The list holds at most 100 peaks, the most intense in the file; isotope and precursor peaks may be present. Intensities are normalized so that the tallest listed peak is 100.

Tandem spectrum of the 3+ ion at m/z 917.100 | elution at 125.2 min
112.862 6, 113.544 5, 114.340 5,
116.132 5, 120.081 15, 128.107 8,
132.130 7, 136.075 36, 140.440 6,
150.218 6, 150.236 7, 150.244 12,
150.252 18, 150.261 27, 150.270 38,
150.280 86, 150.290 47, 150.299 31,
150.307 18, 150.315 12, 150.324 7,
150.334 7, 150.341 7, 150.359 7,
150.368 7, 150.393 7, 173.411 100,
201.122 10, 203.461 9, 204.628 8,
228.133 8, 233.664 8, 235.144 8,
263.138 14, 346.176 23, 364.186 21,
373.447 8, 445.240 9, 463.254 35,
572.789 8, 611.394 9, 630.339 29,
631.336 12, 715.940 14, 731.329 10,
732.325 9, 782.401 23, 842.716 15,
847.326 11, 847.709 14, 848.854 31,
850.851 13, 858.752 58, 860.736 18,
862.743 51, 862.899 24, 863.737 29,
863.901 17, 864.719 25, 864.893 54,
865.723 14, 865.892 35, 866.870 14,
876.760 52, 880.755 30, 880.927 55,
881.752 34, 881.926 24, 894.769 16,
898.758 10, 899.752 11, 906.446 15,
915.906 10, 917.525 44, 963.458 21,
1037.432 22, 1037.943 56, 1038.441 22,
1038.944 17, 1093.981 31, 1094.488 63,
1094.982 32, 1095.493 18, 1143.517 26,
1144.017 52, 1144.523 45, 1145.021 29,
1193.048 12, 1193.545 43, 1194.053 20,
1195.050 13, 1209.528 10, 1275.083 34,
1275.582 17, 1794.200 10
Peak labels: no ion series assigned
Candidate sequences: no peptide assigned

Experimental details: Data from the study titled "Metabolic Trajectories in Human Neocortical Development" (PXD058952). Source species: Homo sapiens. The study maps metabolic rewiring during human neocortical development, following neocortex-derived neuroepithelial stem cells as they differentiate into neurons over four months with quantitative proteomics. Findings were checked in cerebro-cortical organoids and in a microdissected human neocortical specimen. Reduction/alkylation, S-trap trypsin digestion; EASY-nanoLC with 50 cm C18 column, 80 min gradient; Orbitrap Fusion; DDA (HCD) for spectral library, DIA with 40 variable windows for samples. The protease used was trypsin. Acquisition details: instrument Orbitrap Fusion, fragmentation HCD.